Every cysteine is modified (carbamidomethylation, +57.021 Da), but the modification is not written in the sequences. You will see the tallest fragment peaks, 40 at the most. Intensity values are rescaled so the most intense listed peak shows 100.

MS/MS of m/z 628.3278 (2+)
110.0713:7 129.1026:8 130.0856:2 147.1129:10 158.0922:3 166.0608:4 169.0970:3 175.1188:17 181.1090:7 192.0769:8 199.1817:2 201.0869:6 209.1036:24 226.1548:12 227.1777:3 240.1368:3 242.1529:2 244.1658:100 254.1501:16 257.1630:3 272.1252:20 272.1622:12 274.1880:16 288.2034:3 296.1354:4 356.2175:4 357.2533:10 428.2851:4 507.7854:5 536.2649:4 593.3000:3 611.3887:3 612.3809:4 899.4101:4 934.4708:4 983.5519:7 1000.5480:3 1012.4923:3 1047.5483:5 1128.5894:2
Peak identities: 110.07 = imm H | 129.10 = y1-H2O | 130.09 = y1-NH3 | 147.11 = y1 | 181.11 = a2 | 209.10 = b2 | 226.15 = y2-H2O | 244.17 = y2 | 296.14 = b3 | 357.25 = y3 | 899.41 = b9 | 983.55 = y10-CH4SO | 1012.49 = b10 | 1047.55 = y10
Candidate: AHSSM[+15.9949]VGVNLPK
Estimated confidence: 90%
Alternative assignments: none found
Modifications: oxidation on M5; Formula: C53H90N16O17S; Calculated monoisotopic mass: 1254.6391 Da; Precursor error: +1.6 ppm; Explained intensity: 56%; Backbone bonds with an ion: 5 of 11; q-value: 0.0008; Protein: Phosphoglycerate kinase 1 (PGK1, Q3T0P6); Location: 172-183; Measured neutral mass: 1254.641 Da

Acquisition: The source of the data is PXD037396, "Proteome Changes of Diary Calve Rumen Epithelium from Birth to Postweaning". In terms of species, the sample is from Bos taurus. Sample details: strain: Holstein; material: rumen epithelium. Digestion protease: trypsin. Run on Q Exactive HF, fragmented with HCD.